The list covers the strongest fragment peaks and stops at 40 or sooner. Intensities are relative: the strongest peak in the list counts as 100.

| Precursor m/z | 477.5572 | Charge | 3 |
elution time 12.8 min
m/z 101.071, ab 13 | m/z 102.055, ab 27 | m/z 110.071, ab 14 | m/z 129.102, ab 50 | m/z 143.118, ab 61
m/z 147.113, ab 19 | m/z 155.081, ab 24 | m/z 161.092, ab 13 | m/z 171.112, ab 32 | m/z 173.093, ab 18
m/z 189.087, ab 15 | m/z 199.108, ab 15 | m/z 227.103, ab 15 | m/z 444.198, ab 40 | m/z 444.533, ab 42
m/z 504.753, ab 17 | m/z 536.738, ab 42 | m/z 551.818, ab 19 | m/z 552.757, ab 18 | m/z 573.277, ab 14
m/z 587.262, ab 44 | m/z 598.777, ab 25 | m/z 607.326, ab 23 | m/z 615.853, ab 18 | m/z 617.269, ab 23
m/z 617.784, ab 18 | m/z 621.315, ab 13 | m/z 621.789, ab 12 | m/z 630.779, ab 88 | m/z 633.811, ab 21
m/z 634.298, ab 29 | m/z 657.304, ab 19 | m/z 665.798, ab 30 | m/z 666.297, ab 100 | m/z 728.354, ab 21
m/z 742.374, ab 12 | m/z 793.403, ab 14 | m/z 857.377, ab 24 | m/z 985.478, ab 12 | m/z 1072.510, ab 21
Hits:
* VASTSQEYDKM(+15.99)R (probable)
Modifications: oxidation on M11 | Chemical formula: C58H95N17O23S | Precursor error: -0.7 ppm | Protein match: Cyclin-G-associated kinase (GAK, O14976) | Residues: 608-619 | Order not fixed by the main ion series: S5-Q6, E7-R12
Fragment matches: 101.071 = immonium Q; 102.055 = immonium E; 143.118 = a2; 171.112 = b2; 444.533 = y11^3; 536.738 = y8^2; 587.262 = y9^2; 598.777 = y10-CH4SO^2; 630.779 = y10^2; 634.298 = y11-CH4SO^2; 666.297 = y11^2; 857.377 = y6

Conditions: Species of origin: Homo sapiens. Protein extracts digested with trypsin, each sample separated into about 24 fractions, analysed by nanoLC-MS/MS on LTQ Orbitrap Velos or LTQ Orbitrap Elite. Protease used: trypsin. Precursors were fragmented using HCD.